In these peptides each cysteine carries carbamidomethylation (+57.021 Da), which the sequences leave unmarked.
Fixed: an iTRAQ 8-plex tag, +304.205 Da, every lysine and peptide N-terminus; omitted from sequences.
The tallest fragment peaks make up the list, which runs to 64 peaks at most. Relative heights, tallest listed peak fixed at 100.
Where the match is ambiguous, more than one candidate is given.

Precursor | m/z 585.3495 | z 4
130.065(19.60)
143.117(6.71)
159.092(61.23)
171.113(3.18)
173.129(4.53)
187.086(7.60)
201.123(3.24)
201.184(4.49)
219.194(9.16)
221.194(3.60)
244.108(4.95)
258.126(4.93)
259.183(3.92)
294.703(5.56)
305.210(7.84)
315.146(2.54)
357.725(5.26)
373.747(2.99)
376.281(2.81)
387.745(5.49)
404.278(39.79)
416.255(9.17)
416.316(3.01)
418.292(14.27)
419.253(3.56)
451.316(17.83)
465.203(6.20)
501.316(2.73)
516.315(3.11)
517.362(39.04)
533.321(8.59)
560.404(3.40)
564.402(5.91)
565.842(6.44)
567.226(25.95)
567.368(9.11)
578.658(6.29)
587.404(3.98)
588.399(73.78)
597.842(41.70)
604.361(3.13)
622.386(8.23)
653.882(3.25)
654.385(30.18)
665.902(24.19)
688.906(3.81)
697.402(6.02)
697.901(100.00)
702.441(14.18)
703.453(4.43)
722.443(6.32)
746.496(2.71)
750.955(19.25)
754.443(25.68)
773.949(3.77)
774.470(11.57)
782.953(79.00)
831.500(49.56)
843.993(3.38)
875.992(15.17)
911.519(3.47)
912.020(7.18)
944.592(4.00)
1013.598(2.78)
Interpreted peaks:
mz,ion
451.316,y1
564.402,y2
533.321,y6^2+
597.842,y7^2+
654.385,y8^2+
697.901,y9^2+
754.443,y10^2+
782.953,y11^2+
875.992,y12^2+
911.519,y13^2+
404.278,b1
517.362,b2
588.399,b3
831.500,b5
944.592,b6
565.842,y7-CH4SO^2+
622.386,y8-CH4SO^2+
665.902,y9-CH4SO^2+
722.443,y10-CH4SO^2+
750.955,y11-CH4SO^2+
773.949,y11-H2O^2+
843.993,y12-CH4SO^2+
1013.598,b7-H2O
376.281,a1
560.404,a3
143.117,int GL-CO
171.113,int GL
173.129,int LS-CO
201.123,int LS
244.108,int WG
315.146,int AWG
159.092,W immonium
305.210,cleaved tag
912.020,y13^2+ isotope
Suggested sequence: VIAWGLSLERPTM[Oxidation]IK
ID confidence: 0.99
Modified residues: oxidation on M13
Chemical formula: C93[13C]14H180N26[15N]2O27S
Error: -0.6 ppm
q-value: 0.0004
Protein match: phenylalanine--tRNA ligase (PTTT1_LOCUS27615, A0A8J9S8V4)
Organism: Phaeodactylum tricornutum

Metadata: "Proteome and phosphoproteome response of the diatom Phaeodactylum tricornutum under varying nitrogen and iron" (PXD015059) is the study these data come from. Material from Phaeodactylum tricornutum was analysed. The sample: material: cells. Proteolytic enzyme: trypsin. Spectra from LTQ Orbitrap Velos.